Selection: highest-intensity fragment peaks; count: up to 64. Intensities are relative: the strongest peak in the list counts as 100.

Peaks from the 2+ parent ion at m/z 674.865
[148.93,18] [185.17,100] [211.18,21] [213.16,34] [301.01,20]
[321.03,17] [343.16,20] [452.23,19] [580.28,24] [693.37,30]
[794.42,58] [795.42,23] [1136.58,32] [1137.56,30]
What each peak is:
mz,ion
452.23,y3
580.28,y4
693.37,y5
794.42,y6
1136.58,y9
213.16,b2
185.17,a2
343.16,int IND
Possible peptides:
* VINDLTIQYNR: 0.99
Modified residues: none; Chemical formula: C59H97N17O19; Matched intensity: 71%; Cleavages seen: 5 of 10; Source protein: ATP synthase gamma chain (atpG, Q04HT8); Organism: Streptococcus pneumoniae; Measured neutral mass: 1347.715 Da; Stretches of unproven order: V1-I2, N3-L5, Y9-R11

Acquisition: Organisms in this study: Streptococcus pneumoniae TIGR4 and Streptococcus pneumoniae D39. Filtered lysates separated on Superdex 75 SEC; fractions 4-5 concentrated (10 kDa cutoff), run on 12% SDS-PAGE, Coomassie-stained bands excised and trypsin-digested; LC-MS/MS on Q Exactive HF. Digested with trypsin. Analysis was carried out on Q Exactive HF.